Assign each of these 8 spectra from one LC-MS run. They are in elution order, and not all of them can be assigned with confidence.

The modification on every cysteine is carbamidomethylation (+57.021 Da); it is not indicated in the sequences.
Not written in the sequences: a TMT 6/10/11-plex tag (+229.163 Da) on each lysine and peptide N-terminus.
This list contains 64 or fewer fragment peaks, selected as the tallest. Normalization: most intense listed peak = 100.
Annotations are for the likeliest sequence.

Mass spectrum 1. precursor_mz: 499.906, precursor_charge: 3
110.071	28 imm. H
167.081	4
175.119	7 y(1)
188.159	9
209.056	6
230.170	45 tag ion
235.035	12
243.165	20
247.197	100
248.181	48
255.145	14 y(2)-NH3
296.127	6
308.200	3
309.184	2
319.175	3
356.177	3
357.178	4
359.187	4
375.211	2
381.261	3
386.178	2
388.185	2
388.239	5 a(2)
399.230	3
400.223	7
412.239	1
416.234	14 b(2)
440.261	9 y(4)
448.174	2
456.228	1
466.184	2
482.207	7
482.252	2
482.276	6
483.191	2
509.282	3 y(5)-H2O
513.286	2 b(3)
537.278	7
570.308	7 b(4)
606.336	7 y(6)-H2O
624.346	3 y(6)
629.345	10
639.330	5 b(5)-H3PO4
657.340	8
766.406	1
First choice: GEPGS(+79.97)HPSPAPR
Estimated confidence: tentative, 55%
Alternative assignments: GEPGSHPS(+79.97)PAPR (tentative, 45%)
The doubt is over which residue is modified.
Observed mass: 1496.696 Da

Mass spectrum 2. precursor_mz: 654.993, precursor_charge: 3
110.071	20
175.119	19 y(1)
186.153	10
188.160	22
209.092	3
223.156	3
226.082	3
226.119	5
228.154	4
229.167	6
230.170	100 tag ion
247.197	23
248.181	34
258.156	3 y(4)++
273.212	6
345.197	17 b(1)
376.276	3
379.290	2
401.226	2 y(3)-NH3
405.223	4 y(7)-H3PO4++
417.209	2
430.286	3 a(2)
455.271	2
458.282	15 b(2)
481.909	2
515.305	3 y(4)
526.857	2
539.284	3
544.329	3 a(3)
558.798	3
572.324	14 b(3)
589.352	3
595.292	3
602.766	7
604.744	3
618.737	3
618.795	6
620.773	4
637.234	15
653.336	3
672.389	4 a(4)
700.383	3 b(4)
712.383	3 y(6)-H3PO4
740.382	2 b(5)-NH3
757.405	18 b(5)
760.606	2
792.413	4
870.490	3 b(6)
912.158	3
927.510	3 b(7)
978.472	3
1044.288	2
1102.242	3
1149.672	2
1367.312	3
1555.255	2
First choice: DLNQGIGEPQS(+79.97)PSRR
Estimated confidence: firm, 99%
Chemical formula: C75[13C]4H133N25[15N]O30P | Cleavages seen: 9 of 14 | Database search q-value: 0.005 | Observed mass: 1961.957 Da

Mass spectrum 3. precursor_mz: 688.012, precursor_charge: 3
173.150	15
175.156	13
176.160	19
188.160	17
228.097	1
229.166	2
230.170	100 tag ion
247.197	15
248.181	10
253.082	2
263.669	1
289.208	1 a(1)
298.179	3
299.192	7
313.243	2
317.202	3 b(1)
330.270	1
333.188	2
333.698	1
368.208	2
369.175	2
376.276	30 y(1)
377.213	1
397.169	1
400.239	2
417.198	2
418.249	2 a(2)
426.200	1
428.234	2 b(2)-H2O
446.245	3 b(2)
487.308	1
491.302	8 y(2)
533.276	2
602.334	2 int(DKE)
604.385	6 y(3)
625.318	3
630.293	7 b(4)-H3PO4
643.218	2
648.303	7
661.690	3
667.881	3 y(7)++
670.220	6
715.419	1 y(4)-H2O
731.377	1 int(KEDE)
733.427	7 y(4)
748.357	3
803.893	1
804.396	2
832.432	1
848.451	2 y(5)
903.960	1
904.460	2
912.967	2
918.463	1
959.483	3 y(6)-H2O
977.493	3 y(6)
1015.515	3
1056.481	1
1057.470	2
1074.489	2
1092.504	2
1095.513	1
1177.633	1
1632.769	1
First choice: SES(+79.97)DKEDELDK
Estimated confidence: good, 85%
Alternative assignments: S(+79.97)ESDKEDELDK (speculative, 15%)
The doubt is over which residue is modified.
Chemical formula: C75[13C]12H144N16[15N]3O35P | Cleavages seen: 9 of 10 | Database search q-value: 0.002 | Observed mass: 2061.014 Da

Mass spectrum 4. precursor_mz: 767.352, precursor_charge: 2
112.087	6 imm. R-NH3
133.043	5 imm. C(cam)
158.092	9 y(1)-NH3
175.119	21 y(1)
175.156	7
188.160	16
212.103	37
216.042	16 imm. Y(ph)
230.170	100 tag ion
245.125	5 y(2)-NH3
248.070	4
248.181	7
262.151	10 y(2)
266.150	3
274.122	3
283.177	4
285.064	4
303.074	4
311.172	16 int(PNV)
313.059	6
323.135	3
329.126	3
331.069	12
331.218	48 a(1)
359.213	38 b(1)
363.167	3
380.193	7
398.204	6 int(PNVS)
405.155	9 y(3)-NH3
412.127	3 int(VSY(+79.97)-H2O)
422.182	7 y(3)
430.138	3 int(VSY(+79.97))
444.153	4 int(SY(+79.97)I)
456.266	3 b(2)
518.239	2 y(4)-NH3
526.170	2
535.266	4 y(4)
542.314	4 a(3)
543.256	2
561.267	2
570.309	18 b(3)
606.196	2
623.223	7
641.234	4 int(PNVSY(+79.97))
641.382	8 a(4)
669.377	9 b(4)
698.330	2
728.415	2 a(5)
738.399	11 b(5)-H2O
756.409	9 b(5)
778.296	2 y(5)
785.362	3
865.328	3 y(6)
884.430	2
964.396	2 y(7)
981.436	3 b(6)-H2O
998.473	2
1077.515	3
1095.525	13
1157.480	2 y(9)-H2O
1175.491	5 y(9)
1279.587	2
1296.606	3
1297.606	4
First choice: EPNVSY(+79.97)ICSR
Estimated confidence: fair, 75%
Alternative assignments: EPNVS(+79.97)YICSR (speculative, 25%)
The doubt is over which residue is modified.
Observed mass: 1532.689 Da

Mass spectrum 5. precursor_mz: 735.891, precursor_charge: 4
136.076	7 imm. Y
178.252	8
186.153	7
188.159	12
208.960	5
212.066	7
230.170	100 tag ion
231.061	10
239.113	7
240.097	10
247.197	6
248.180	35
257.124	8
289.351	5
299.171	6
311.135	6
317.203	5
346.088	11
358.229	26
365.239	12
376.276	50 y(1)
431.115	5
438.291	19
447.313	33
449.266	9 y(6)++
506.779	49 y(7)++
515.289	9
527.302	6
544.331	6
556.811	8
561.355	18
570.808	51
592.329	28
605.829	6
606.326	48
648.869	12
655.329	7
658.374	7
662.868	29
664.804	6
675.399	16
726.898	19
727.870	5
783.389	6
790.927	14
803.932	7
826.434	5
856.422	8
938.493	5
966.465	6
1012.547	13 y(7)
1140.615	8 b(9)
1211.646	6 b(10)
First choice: TPASEINTPAQISELFDAISYSK
Estimated confidence: tentative, 50%
Observed mass: 2939.535 Da

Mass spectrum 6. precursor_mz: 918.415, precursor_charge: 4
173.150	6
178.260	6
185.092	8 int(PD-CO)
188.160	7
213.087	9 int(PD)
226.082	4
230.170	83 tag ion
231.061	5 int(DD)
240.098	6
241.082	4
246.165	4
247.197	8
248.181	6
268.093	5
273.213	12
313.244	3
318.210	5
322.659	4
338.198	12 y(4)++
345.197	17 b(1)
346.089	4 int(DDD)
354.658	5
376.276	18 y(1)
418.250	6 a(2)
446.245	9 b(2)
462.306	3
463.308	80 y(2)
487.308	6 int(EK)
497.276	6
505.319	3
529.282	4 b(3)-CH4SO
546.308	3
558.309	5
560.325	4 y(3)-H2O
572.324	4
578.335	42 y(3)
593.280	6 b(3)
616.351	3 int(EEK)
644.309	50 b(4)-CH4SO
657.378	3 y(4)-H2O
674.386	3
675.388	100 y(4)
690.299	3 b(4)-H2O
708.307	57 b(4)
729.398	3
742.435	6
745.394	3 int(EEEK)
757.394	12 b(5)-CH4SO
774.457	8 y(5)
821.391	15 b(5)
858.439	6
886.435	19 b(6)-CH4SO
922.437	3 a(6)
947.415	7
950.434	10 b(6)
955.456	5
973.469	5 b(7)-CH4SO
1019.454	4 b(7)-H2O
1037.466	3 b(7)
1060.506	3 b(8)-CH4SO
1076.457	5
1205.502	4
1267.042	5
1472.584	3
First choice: DTM(+15.99)DLESSS(+79.97)SEEEKEDDDDALVPDSK at M+1
Estimated confidence: speculative, 35%
Alternative assignments: DTM(+15.99)DLESS(+79.97)SSEEEKEDDDDALVPDSK at M+1 (speculative, 30%); DTM(+15.99)DLESSSS(+79.97)EEEKEDDDDALVPDSK at M+1 (speculative, 25%)
The doubt is over which residue is modified.
Observed mass: 3669.631 Da (M+1 peak)

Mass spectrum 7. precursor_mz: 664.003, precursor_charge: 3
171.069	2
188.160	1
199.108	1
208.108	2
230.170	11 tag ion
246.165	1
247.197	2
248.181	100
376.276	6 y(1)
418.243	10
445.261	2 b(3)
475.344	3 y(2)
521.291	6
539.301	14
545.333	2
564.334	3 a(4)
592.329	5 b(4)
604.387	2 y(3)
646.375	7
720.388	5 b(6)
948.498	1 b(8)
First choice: GTGFAGIDSSS(+79.97)PEVK
Estimated confidence: tentative, 55%
Alternative assignments: GTGFAGIDSS(+79.97)SPEVK (speculative, 20%); GTGFAGIDS(+79.97)SSPEVK (speculative, 15%)
The doubt is over which residue is modified.
Observed mass: 1988.987 Da

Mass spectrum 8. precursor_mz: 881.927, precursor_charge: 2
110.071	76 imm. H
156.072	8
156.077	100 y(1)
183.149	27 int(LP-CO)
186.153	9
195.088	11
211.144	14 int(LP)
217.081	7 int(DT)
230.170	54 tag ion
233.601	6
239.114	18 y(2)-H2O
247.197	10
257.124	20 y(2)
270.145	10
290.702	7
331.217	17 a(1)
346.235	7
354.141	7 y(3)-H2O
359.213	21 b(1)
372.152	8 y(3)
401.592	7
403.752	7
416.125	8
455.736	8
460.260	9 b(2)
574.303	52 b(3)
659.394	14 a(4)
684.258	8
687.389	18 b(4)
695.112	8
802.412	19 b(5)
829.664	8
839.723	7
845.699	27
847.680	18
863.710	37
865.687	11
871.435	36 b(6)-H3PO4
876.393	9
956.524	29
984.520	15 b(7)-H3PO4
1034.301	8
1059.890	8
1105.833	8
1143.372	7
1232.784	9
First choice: ETNLDS(+79.97)LPLVDTH
Estimated confidence: firm, 99%
Chemical formula: C70[13C]4H121N17[15N]O29P | Cleavages seen: 8 of 12 | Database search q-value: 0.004 | Observed mass: 1761.839 Da

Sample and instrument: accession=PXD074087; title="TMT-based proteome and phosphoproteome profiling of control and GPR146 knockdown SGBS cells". The sample was taken from Homo sapiens. Digestion protease: trypsin. Instrument: Orbitrap Fusion Lumos; fragmentation: HCD.